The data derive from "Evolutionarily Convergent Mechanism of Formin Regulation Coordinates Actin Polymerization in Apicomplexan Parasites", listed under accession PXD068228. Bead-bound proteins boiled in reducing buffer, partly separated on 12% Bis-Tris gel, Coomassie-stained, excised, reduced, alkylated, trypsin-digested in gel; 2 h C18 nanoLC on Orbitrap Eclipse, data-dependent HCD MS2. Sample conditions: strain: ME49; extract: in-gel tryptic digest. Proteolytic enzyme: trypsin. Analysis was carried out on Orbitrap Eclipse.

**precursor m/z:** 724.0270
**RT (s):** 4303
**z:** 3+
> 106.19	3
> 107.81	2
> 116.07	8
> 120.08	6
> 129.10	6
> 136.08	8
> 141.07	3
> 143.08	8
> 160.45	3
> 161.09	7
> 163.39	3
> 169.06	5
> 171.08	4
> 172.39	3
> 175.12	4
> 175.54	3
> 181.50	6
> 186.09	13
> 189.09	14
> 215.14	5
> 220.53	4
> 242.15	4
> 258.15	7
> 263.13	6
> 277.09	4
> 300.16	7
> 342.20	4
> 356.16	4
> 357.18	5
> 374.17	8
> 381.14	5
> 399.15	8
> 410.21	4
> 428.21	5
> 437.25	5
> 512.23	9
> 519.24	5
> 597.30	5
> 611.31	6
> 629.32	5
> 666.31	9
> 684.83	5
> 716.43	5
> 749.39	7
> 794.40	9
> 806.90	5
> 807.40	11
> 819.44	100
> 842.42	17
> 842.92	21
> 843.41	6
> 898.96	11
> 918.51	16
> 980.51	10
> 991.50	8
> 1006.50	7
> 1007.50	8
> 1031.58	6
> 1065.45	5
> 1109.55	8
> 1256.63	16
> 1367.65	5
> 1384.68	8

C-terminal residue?
K = lysine.

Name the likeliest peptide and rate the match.
* STGQIADIQFESVKFNEEK (99%)

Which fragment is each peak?
imm F at 120.08; y1-H2O at 129.10; a2 at 161.09; b2-H2O at 171.08; b2 at 189.09; y2-H2O at 258.15; internal-IAD at 300.16; b4-H2O at 356.16; internal-DIQ at 357.18; b4 at 374.17; internal-QIAD at 428.21; y4 at 519.24; y5 at 666.31; y12^2 at 749.39; y6 at 794.40; y13^2 at 806.90; y14^2 at 842.42; y14^2 M+1 at 842.92; y15^2 at 898.96; y8 at 980.51; y17^2 at 991.50; y9 at 1109.55; y10 at 1256.63; y11-NH3 at 1367.65; y11 at 1384.68